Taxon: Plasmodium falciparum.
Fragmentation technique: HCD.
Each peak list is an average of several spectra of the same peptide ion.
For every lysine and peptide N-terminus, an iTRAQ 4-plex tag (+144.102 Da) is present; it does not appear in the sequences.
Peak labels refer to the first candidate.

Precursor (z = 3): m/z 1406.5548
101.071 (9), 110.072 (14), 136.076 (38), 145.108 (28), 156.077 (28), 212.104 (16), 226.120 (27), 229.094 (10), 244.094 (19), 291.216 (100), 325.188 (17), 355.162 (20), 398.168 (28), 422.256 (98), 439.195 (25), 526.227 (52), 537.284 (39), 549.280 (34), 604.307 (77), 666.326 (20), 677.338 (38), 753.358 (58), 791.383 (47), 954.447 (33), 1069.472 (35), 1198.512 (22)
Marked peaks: 291.216 is y1; 422.256 is y2; 753.358 is y5; 791.383 is b5; 537.284 is y3; 677.338 is b4; 136.076 is imm. Y; 1069.472 is b7; 549.280 is b3; 954.447 is b6; 145.108 is cleaved tag; 1198.512 is b8; 666.326 is y4; 244.094 is int(NE); 229.094 is int(NN); 101.071 is imm. Q
Call: FEQQNYDESYM(ox)DDDYEQNEEFNDNNQSEDMK [90%]
Modifications: oxidation on M11
Residues the ladder does not order: F1-Q3, S9-Q26